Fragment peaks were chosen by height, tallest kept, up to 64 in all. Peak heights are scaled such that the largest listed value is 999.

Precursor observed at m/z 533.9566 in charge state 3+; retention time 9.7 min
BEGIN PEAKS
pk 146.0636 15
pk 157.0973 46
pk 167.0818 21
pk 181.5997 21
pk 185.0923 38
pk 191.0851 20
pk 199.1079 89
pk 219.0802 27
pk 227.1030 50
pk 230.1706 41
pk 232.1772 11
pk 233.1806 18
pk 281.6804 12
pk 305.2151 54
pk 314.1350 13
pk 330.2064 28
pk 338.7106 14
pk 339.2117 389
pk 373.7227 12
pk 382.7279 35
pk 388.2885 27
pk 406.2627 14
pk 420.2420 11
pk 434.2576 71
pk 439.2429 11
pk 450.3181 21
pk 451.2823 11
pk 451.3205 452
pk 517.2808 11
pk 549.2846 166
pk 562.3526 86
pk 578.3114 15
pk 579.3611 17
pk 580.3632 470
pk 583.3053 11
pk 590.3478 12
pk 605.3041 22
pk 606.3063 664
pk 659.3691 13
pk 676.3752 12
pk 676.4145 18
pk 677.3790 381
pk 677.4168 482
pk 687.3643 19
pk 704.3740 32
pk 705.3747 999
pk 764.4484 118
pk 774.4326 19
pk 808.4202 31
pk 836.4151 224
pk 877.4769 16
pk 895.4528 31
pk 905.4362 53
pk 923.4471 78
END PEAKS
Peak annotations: 451.3205 -> y(1); 580.3632 -> y(2); 677.4168 -> y(3); 339.2117 -> y(3)²⁺; 764.4484 -> y(4); 382.7279 -> y(4)²⁺; 434.2576 -> b(1); 549.2846 -> b(2); 606.3063 -> b(3); 705.3747 -> b(4); 836.4151 -> b(5); 923.4471 -> b(6); 562.3526 -> y(2)-H2O; 281.6804 -> y(2)-H2O²⁺; 330.2064 -> y(3)-H2O²⁺; 373.7227 -> y(4)-H2O²⁺; 877.4769 -> y(5)-H2O; 439.2429 -> y(5)-H2O²⁺; 687.3643 -> b(4)-H2O; 905.4362 -> b(6)-H2O; 406.2627 -> a(1); 578.3114 -> a(3); 677.3790 -> a(4); 808.4202 -> a(5); 895.4528 -> a(6); 157.0973 -> int(GV); 167.0818 -> int(SP-H2O); 185.0923 -> int(SP); 191.0851 -> int(MS-CO); 199.1079 -> int(PE-CO); 219.0802 -> int(MS); 227.1030 -> int(PE); 314.1350 -> int(SPE); 305.2151 -> intact tag
Proposed sequence: [+304.2071]-EDGVMSPEK[+304.2071] (confidence 99%)
Modified residues: a TMTpro tag on the N-terminus and a TMTpro tag on K9 | Chemical formula: C56[13C]14H116N12[15N]4O23S | Precursor error: +0.5 ppm | Cleavages seen: 8 of 8 | Source protein: Reticulon-4 (Rtn4, Q99P72) | Location: 339-347 | Observed mass: 1598.848 Da

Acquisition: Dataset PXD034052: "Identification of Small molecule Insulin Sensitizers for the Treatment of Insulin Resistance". Taxonomy: Mus musculus. The proteins had been digested by trypsin. The mass spectrometer used was Orbitrap Eclipse, with HCD as the fragmentation method.